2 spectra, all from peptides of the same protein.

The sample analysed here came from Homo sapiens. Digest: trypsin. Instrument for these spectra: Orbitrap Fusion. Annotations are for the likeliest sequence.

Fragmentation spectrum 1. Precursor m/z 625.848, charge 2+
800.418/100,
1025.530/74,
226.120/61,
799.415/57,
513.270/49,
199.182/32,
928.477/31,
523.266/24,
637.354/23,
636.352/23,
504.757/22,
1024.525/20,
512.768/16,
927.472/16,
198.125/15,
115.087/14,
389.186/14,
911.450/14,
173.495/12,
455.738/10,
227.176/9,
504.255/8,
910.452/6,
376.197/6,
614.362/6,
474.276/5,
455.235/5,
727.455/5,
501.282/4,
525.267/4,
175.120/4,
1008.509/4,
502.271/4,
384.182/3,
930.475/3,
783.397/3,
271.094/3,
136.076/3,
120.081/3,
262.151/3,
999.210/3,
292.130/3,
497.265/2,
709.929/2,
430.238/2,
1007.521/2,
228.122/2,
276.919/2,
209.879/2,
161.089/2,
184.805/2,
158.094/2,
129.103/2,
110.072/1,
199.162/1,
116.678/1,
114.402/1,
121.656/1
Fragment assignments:
* 799.415 = y(6)
* 199.182 = a(2)
* 523.266 = y(4)
* 636.352 = y(5)
* 1024.525 = y(8)
* 512.768 = y(8)^2
* 927.472 = y(7)
* 389.186 = internal PQY
* 227.176 = b(2)
* 504.255 = y(8)-NH3^2
* 910.452 = y(7)-NH3
* 376.197 = y(3)
* 455.235 = y(7)-H2O^2
* 175.120 = y(1)
* 502.271 = internal LPQY
* 136.076 = Y immonium
* 120.081 = F immonium
* 262.151 = y(2)
* 158.094 = y(1)-NH3
Top hit: ILPQYIFNSR [0.99]

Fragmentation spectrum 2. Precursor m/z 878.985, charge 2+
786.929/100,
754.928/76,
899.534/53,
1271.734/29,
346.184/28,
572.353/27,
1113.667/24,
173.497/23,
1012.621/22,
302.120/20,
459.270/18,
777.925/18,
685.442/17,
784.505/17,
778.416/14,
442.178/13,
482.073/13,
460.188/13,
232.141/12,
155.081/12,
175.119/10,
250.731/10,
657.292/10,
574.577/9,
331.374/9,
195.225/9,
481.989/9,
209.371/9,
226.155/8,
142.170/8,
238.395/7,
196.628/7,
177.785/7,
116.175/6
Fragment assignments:
* 786.929 = y(15)^2
* 754.928 = y(15)-CH4SO^2
* 899.534 = y(8)
* 1271.734 = y(12)
* 346.184 = y(3)
* 572.353 = y(5)
* 1113.667 = y(10)
* 1012.621 = y(9)
* 302.120 = internal PGM(+15.99)
* 459.270 = y(4)
* 777.925 = y(15)-H2O^2
* 685.442 = y(6)
* 784.505 = y(7)
* 778.416 = y(15)-NH3^2
* 460.188 = internal PGM(+15.99)GT
* 232.141 = y(2)
* 155.081 = internal PG
* 175.119 = y(1)
Top hit: ALPGM(+15.99)GTTIDVILINGR [0.99]

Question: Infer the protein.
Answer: Eukaryotic translation initiation factor 5B (EIF5B, O60841).

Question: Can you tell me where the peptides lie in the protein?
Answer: ALPGMGTTIDVILINGR (865-881), ILPQYIFNSR (1096-1105).

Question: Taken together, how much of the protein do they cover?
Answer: The peptides cover 27 of the 1220 residues, i.e. 2%.